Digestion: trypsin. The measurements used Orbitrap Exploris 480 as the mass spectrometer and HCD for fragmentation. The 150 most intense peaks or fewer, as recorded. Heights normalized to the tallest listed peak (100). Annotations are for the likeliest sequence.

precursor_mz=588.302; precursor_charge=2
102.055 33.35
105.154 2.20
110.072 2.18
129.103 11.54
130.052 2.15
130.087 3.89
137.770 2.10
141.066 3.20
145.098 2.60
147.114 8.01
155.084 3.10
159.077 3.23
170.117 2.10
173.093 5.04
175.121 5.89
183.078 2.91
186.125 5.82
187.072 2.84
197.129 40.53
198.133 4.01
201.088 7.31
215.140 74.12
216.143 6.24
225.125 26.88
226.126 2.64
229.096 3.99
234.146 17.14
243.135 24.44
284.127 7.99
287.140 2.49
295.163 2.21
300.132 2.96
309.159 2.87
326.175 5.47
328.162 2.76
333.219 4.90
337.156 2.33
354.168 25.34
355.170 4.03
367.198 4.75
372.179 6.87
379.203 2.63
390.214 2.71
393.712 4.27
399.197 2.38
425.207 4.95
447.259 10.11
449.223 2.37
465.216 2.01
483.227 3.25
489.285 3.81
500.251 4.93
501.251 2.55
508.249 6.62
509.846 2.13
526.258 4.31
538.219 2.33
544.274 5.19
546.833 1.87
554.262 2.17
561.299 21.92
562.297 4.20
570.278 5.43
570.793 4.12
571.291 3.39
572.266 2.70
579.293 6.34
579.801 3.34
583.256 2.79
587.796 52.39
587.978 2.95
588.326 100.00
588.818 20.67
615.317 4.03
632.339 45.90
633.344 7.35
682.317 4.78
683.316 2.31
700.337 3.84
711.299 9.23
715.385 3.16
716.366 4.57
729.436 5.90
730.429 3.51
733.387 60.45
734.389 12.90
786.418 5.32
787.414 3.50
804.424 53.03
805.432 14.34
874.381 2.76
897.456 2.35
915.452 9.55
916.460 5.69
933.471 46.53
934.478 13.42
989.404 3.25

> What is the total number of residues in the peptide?
The peptide is 11 residues long.

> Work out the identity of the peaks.
102.06  a1
129.10  y1-H2O
130.09  y1-NH3
145.10  int AT-CO
147.11  y1
155.08  int AT-H2O
173.09  int AT
183.08  int EA-H2O
201.09  int EA
215.14  a2
216.14  a2 13C
225.13  b2-H2O
226.13  b2-H2O 13C
229.10  int NN
234.15  y2
243.14  b2
300.13  int ANN
328.16  int NNV
333.22  y3
354.17  b3-H2O
355.17  b3-H2O 13C
367.20  y7(2+)
372.18  b3
393.71  y8-H2O(2+)
425.21  b4-H2O
447.26  y4
526.26  b5-H2O
544.27  y5-NH3
561.30  y5
579.29  prec-H2O(2+)
615.32  y6-NH3
632.34  y6
633.34  y6 13C
715.39  y7-H2O
716.37  y7-NH3
733.39  y7
734.39  y7 13C
786.42  y8-H2O
787.41  y8-H2O 13C
804.42  y8
805.43  y8 13C
915.45  y9-H2O
916.46  y9-H2O 13C
933.47  y9
934.48  y9 13C

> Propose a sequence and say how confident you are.
- ELEATANNVSK | 99%

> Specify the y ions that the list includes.
y1, y2, y3, y4, y5, y6, y7, y8 and y9.

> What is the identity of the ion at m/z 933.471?
m/z 933.471: y9, the last 9 residues (EATANNVSK), charge 1+.

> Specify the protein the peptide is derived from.
6-hydroxymethylpterin diphosphokinase MptE-like domain-containing protein (C3Y92_20470, A0A4P6HVU0, Solidesulfovibrio carbinolicus), residues 442 to 452.